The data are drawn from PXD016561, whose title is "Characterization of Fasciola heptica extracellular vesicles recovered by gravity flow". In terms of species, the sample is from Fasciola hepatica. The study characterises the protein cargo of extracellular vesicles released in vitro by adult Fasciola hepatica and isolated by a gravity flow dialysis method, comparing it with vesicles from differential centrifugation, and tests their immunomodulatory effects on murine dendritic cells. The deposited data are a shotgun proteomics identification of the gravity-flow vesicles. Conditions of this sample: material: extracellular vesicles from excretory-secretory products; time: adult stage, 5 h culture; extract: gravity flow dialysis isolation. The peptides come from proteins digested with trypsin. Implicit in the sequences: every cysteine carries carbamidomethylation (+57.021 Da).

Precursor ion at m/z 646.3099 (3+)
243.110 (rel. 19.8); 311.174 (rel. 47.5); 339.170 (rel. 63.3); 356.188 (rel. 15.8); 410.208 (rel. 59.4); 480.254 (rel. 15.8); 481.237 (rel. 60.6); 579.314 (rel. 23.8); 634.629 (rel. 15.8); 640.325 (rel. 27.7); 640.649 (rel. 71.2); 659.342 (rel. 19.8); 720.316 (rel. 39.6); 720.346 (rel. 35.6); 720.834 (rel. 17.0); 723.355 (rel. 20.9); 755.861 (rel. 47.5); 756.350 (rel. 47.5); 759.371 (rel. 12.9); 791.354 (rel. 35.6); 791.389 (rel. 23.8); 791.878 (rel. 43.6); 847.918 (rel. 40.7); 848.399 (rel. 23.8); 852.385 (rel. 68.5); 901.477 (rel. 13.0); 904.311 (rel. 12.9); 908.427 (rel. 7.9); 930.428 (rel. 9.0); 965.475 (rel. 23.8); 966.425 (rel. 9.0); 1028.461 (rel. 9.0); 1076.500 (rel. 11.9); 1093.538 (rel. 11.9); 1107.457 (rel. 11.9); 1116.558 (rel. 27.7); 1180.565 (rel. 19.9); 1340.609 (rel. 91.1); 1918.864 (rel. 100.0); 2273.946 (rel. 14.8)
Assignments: 243.110: b2, 339.170: b3-17, 356.188: b3, 410.208: b4-17, 480.254: b5-18, 481.237: b5-17, 579.314: b6-18, 640.649: parent-17^3, 720.346: y12^2, 723.355: y6, 755.861: y13^2, 791.389: y14^2, 847.918: y15^2, 852.385: y7, 901.477: y8-64, 965.475: y8, 1076.500: y9-17, 1093.538: y9, 1180.565: y10, 1340.609: y11
Call: QNLAAVCSQIESM[+15.9949]KADR, 0.99
Modified residues: oxidation on M13 | Chemical formula: C77H133N25O29S2 | Explained intensity: 58% | Cleavages seen: 10 of 16 | From protein: Programmed cell death 6-interacting protein (D915_006038, A0A4E0RX62) | Protein positions: 485-501 | Species: Fasciola hepatica | Measured neutral mass: 1935.908 Da | Order not shown by the fragments: Q1-N2, S12-R17